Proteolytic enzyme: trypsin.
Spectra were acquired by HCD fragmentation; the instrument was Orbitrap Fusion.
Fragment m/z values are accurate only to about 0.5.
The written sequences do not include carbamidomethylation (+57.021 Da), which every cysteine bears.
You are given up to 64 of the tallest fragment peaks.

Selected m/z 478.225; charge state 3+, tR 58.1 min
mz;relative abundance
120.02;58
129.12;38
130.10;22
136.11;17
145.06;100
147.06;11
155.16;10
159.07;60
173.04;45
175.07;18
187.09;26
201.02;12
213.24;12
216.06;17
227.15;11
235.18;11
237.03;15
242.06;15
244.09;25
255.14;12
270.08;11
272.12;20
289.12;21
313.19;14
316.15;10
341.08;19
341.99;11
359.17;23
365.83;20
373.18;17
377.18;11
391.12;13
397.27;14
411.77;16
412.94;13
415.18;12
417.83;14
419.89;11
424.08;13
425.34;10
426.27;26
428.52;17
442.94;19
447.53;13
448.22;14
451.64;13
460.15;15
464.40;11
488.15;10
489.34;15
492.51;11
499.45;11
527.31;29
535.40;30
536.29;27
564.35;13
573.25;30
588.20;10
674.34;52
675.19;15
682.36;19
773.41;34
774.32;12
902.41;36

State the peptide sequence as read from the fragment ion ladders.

The precursor at m/z 478.225 with charge 3+ has a neutral mass of 1431.653 Da.

The y-ion series, read from the C-terminus, with a start of 19.018 (water plus a proton):
y1 175.07: +156.05 = R
y? 289.12: +114.05 = a gap consistent with N, or G + G
y? 426.27: +137.15 = H
y? 527.31: +101.04 = T
y? 674.34: +147.03 = F
y? 773.41: +99.07 = V
y? 902.41: +129.00 = E
MH+ exceeds the last y ion by 530.25, corresponding to an unresolved gap

Partial sequence: {530.25}EVFTH{114.05}R.

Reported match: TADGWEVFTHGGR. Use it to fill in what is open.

530.25 Da is TADGW, whose residues add up to 530.213.
114.05 Da is GG, whose residues add up to 114.043.
Peptide mass: 1431.653 Da (calculated).

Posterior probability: 0.99
Ions assigned:
a2	145.06
imm. W	159.07
imm. F	120.02
y6	674.34
b2	173.04
y8	902.41
y7	773.41
y10 2+ or b10 2+	573.25
y5	527.31
y4	426.27
y3	289.12
y3-NH3	272.12
y1	175.07
y6 M+1	675.19
y8 2+	451.64
y7 M+1	774.32
b3-H2O	270.08